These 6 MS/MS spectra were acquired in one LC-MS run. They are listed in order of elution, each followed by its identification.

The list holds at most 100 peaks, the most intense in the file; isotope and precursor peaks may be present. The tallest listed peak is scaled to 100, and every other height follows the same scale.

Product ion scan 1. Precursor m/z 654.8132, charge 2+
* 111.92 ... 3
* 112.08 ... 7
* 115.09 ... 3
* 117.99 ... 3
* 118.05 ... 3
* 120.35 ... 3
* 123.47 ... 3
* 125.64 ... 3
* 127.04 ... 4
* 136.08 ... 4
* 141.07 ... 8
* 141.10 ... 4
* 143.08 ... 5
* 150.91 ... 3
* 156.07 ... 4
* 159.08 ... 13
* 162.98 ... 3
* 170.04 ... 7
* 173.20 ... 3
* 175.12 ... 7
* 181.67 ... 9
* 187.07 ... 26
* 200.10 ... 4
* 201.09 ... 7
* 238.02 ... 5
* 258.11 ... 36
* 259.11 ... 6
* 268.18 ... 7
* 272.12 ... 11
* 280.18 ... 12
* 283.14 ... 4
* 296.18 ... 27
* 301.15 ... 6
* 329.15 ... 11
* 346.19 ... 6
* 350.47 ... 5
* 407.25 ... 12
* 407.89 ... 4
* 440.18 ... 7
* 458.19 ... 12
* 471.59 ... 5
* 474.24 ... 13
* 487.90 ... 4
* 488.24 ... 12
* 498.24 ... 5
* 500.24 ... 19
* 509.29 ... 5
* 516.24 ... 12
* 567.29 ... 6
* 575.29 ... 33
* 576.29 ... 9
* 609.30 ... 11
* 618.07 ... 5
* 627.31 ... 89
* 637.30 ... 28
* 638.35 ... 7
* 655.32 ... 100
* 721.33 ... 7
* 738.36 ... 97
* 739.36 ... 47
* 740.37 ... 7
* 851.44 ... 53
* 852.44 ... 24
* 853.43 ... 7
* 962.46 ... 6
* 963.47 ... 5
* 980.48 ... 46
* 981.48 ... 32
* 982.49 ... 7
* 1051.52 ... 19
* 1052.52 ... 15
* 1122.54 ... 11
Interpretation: GEAAEIYTQNGR [0.99]
Modifications: none
Monoisotopic mass: 1307.6106 Da
Mass error: +1.0 ppm
Bond coverage: 9 of 11
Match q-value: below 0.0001
Source protein: Conserved protein (Rv3688c, I6X831)
Residues: 64-75
Precursor neutral mass: 1307.612 Da
Assignments:
| m/z | ion |
|---|---|
| 738.36 | y6 |
| 851.44 | y7 |
| 739.36 | y6 isotope |
| 980.48 | y8 |
| 258.11 | b3 |
| 575.29 | y5 |
| 981.48 | y8 isotope |
| 187.07 | b2 |
| 852.44 | y7 isotope |
| 1051.52 | y9 |
| 1052.52 | y9 isotope |
| 159.08 | a2 |
| 474.24 | y4 |
| 458.19 | b5 |
| 272.12 | EAA internal |
| 329.15 | b4 |
| 576.29 | y5 isotope |
| 440.18 | b5-H2O |
| 982.49 | y8 2nd isotope |
| 201.09 | EA internal |
| 721.33 | y6-NH3 |
| 175.12 | y1 |
| 346.19 | y3 |
| 301.15 | a4 |
| 259.11 | b3 isotope |
| 143.08 | AA internal |
| 136.08 | imm. Y |
| 115.09 | AA-CO internal |

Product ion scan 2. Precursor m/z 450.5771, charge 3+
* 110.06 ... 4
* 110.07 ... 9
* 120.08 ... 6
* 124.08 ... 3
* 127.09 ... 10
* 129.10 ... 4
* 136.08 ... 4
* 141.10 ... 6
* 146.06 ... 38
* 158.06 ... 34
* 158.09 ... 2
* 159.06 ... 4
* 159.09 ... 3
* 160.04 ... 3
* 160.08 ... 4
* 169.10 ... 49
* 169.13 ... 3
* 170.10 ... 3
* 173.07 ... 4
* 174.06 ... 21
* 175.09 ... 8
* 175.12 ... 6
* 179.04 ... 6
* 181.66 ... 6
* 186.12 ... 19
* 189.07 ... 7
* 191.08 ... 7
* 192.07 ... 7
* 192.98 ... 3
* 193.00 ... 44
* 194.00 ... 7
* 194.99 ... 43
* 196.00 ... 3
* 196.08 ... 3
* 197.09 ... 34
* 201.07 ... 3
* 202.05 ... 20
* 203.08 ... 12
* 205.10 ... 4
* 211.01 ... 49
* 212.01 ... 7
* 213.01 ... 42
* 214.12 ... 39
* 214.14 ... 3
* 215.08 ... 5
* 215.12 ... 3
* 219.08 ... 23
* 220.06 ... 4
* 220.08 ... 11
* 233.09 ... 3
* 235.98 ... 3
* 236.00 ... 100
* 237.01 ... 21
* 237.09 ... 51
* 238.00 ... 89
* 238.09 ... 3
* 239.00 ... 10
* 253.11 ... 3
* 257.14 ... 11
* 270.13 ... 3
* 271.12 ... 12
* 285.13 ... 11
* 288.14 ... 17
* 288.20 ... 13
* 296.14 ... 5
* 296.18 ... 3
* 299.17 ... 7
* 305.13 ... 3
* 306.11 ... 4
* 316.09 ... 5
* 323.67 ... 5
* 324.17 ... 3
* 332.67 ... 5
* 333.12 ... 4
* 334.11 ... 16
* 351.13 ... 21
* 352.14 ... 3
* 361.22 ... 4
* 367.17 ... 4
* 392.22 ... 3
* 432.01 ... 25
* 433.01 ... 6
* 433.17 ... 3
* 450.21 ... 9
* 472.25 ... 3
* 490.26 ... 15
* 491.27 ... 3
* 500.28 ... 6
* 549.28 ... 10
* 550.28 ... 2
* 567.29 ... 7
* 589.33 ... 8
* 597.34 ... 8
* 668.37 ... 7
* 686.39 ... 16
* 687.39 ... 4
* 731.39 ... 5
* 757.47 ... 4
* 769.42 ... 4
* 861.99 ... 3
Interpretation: ASHALSPPVEVSR [0.90]
Modifications: none
Monoisotopic mass: 1348.7099 Da
Mass error: -0.3 ppm
Bond coverage: 8 of 12
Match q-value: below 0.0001
Source protein: Probable conserved integral membrane protein (Rv0308, O07235)
Residues: 216-228
Precursor neutral mass: 1348.709 Da
Assignments:
| m/z | ion |
|---|---|
| 686.39 | y6 |
| 490.26 | y4 |
| 549.28 | b6-H2O |
| 110.07 | imm. H |
| 175.09 | b4-H2O++ |
| 589.33 | y5 |
| 668.37 | y6-H2O |
| 567.29 | b6 |
| 175.12 | y1 |
| 332.67 | b7++ |
| 323.67 | b7-H2O++ |
| 296.14 | b3 |
| 687.39 | y6 isotope |
| 367.17 | b4 |
| 361.22 | y3 |
| 392.22 | y7++ |
| 491.27 | y4 isotope |
| 472.25 | y4-H2O |
| 324.17 | b7-H2O++ isotope |
| 158.09 | y1-NH3 |

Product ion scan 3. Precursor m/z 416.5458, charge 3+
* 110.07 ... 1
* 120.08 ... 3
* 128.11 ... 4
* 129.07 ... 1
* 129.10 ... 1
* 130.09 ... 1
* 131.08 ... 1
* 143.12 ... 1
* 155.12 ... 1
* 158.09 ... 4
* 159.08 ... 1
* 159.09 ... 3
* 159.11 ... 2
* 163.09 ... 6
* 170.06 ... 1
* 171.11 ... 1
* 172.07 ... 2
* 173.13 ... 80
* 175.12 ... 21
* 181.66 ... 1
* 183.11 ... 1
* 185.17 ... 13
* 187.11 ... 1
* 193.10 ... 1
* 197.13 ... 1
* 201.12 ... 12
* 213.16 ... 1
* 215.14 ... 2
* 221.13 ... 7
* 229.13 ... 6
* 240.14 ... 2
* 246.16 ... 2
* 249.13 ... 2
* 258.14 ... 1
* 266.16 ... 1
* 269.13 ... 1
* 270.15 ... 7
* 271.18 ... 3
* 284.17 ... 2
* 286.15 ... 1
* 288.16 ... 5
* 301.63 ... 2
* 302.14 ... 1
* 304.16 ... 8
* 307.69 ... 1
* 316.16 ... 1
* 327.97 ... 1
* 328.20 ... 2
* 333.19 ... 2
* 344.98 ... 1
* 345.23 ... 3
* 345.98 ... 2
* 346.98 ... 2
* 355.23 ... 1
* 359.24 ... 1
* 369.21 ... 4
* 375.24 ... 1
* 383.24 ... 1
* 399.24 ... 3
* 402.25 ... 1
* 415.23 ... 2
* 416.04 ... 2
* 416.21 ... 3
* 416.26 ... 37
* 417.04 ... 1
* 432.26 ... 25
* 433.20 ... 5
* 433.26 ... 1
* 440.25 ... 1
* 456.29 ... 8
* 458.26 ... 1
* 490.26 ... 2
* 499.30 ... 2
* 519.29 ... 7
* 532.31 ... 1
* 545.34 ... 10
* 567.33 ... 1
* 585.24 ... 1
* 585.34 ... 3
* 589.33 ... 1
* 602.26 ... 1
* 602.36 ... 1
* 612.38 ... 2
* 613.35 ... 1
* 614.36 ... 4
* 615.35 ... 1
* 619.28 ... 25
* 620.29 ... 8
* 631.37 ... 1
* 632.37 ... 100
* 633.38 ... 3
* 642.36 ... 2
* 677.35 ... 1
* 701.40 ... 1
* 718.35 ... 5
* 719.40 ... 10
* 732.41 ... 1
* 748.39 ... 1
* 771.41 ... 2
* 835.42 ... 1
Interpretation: VTSVADENVASR [0.85] or something else [0.15]
Modifications: none
Monoisotopic mass: 1246.6153 Da
Mass error: +0.2 ppm
Bond coverage: 6 of 11
Precursor neutral mass: 1246.616 Da
Assignments:
| m/z | ion |
|---|---|
| 173.13 | a2 |
| 432.26 | y4 |
| 175.12 | y1 |
| 201.12 | b2 |
| 270.15 | b3-H2O |
| 288.16 | b3 |
| 158.09 | y1-NH3 |
| 369.21 | b4-H2O |
| 333.19 | y3 |
| 240.14 | SVA-H2O internal |
| 183.11 | b2-H2O |
| 433.26 | y4 isotope |
| 440.25 | b5-H2O |
| 258.14 | SVA internal |
| 316.16 | y3-NH3 |
| 458.26 | b5 |

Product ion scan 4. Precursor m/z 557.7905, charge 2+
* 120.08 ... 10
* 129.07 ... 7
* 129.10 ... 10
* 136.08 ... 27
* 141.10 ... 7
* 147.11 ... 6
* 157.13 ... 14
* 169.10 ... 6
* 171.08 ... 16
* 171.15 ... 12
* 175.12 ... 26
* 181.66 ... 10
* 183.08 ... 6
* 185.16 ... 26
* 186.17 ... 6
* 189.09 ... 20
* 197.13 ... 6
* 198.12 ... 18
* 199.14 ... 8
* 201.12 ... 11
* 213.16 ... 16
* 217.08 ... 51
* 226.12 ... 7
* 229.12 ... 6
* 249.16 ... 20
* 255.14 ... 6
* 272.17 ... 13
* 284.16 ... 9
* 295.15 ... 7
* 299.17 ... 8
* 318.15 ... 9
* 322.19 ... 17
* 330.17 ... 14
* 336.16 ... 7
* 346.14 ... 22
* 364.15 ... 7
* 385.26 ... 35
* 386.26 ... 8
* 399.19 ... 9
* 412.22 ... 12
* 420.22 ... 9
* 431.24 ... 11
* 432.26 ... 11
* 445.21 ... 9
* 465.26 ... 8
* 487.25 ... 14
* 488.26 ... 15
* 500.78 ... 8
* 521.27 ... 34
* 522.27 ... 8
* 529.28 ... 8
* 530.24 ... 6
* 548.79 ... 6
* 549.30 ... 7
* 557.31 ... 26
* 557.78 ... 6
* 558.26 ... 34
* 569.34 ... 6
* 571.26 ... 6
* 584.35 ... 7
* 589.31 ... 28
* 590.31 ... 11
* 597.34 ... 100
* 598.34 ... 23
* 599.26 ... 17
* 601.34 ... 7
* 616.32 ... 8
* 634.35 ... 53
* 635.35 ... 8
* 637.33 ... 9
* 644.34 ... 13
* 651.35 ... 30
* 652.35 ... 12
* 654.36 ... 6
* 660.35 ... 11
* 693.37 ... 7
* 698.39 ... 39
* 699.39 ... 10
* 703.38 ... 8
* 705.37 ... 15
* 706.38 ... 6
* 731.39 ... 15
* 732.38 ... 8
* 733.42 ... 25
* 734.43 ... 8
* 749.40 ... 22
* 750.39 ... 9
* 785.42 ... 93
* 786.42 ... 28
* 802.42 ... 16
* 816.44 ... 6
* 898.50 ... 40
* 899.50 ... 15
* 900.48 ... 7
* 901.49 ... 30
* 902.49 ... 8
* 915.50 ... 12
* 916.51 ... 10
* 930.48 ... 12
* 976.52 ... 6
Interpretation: TDLSTPDLPR [0.99]
Modifications: none
Monoisotopic mass: 1113.5666 Da
Mass error: -0.1 ppm
Bond coverage: 7 of 9
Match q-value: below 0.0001
Source protein: Tryptophan synthase beta chain (trpB, P9WFX9)
Residues: 2-11
Precursor neutral mass: 1113.566 Da
Assignments:
| m/z | ion |
|---|---|
| 597.34 | y5 |
| 785.42 | y7 |
| 217.08 | b2 |
| 898.50 | y8 |
| 698.39 | y6 |
| 385.26 | y3 |
| 786.42 | y7 isotope |
| 175.12 | y1 |
| 598.34 | y5 isotope |
| 189.09 | a2 |
| 899.50 | y8 isotope |
| 330.17 | b3 |
| 272.17 | y2 |
| 699.39 | y6 isotope |
| 399.19 | b4-H2O |
| 299.17 | y5++ |
| 386.26 | y3 isotope |
| 255.14 | y2-NH3 |
| 548.79 | precursor-H2O++ |
Likely also present: VVLAAAPPGYR, charge 2, m/z 557.33; its peaks: b2 199.14, y5 589.31, y6 660.35, y7 731.39, y8 802.42, y9 915.50

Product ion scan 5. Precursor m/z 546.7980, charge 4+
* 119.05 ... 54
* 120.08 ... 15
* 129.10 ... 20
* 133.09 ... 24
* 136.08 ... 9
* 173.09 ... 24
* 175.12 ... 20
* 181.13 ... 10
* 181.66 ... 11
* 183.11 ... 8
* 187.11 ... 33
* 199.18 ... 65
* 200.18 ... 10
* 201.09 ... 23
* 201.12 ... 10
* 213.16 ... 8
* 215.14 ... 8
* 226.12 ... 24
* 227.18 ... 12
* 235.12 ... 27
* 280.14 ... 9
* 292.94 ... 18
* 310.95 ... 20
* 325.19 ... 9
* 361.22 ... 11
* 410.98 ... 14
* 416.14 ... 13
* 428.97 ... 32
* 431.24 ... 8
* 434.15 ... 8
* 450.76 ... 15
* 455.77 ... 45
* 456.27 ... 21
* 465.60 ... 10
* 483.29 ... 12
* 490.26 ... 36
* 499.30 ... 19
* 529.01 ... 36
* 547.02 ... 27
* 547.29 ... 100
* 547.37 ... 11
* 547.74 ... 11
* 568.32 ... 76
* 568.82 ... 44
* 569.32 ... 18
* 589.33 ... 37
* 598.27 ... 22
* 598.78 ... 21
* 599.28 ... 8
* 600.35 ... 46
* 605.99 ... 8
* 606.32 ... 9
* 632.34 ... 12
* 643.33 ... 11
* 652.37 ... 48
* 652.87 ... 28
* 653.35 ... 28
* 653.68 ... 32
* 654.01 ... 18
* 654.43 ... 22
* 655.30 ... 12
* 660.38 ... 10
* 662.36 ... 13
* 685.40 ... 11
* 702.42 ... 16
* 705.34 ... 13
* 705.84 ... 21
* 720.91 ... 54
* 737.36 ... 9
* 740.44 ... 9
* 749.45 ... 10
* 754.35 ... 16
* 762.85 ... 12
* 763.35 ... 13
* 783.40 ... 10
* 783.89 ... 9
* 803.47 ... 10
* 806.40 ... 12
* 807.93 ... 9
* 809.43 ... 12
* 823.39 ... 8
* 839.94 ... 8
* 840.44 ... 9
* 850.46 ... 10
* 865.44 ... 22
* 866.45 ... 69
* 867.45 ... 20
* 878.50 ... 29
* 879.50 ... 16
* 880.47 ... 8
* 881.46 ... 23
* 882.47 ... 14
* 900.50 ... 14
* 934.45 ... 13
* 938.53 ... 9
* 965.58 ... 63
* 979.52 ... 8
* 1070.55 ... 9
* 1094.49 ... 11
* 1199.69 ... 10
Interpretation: LIAAHLM[Oxidation]DPAPQPSQLRPGR [0.99]
Modifications: oxidation on M7
Monoisotopic mass: 2183.1633 Da
Mass error: -0.2 ppm
Bond coverage: 9 of 19
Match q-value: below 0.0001
Source protein: Serine/threonine-protein kinase PknD (pknD, P9WI79)
Residues: 222-241
Precursor neutral mass: 2183.163 Da
Assignments:
| m/z | ion |
|---|---|
| 568.32 | y10++ |
| 199.18 | a2 |
| 652.37 | y12++ |
| 455.77 | y8++ |
| 568.82 | y10++ isotope |
| 653.35 | y18+++ |
| 652.87 | y12++ isotope |
| 881.46 | b8 |
| 456.27 | y8++ isotope |
| 175.12 | y1 |
| 569.32 | y10++ 2nd isotope |
| 227.18 | b2 |
| 200.18 | a2 isotope |
| 783.40 | y14++ |
| 850.46 | b16++ |
| 840.44 | y15++ isotope |
| 606.32 | y16+++ isotope |
| 280.14 | AAH internal |
| 605.99 | y16+++ |
| 839.94 | y15++ |
| 979.52 | y18++ |

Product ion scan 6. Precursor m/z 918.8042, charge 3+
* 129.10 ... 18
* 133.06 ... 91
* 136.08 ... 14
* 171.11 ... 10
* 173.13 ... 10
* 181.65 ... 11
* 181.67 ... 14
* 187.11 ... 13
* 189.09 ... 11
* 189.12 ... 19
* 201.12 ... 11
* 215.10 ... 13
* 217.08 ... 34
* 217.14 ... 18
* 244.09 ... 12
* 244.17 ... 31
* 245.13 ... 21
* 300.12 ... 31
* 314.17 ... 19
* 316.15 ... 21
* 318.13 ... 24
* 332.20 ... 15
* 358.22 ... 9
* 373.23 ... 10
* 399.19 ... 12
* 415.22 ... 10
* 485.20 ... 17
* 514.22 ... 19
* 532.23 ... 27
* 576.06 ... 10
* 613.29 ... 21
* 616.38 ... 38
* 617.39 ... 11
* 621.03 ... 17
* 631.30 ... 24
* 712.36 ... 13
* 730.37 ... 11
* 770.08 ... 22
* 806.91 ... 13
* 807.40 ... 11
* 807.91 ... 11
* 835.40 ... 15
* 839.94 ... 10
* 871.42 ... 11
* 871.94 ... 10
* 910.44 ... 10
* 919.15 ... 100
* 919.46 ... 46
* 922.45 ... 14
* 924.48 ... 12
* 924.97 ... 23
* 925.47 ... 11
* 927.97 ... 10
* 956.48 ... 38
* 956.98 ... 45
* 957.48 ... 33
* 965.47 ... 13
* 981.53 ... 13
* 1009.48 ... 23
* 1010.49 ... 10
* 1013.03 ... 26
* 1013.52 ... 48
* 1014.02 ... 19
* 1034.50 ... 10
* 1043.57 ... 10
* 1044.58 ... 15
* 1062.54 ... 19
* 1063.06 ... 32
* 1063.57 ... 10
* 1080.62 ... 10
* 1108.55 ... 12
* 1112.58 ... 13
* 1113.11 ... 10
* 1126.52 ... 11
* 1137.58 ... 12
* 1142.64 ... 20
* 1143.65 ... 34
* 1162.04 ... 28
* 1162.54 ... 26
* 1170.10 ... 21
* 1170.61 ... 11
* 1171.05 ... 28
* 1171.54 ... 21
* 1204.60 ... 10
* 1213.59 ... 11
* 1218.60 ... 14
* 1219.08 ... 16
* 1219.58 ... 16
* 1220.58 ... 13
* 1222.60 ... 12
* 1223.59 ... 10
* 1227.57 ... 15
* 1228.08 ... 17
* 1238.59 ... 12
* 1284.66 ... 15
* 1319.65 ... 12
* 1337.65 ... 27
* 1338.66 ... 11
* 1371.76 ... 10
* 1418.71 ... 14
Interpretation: TDTVDVVLGLESGADDYIM[Oxidation]KPFKPK [0.99]
Modifications: oxidation on M19
Monoisotopic mass: 2753.3833 Da
Mass error: +2.7 ppm
Bond coverage: 11 of 24
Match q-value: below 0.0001
Source protein: DNA-binding response regulator MtrA (mtrA, P9WGM7)
Residues: 86-110
Precursor neutral mass: 2753.391 Da
Assignments:
| m/z | ion |
|---|---|
| 956.98 | y17++ isotope |
| 616.38 | y5 |
| 956.48 | y17++ |
| 217.08 | b2 |
| 957.48 | y17++ 2nd isotope |
| 300.12 | b3-H2O |
| 244.17 | y2 |
| 532.23 | b5 |
| 1013.03 | y18++ |
| 631.30 | b6 |
| 318.13 | b3 |
| 316.15 | DTV internal |
| 613.29 | b6-H2O |
| 314.17 | VDV internal |
| 514.22 | b5-H2O |
| 129.10 | y1-H2O |
| 136.08 | imm. Y |
| 806.91 | y14++ |
| 712.36 | b7-H2O |
| 924.48 | y17-CH4SO++ |
| 244.09 | GAD internal |
| 399.19 | b4-H2O |
| 871.42 | y15++ |
| 730.37 | b7 |
| 617.39 | y5 isotope |
| 189.09 | a2 |
| 927.97 | y16++ |
| 415.22 | TVDV internal |
| 373.23 | KPF internal |

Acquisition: Origin (species): Mycobacterium tuberculosis H37Rv. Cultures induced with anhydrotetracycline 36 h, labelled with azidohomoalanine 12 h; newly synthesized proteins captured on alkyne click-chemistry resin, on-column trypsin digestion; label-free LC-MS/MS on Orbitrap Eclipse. The digestion used trypsin. Which instrument? Orbitrap Eclipse.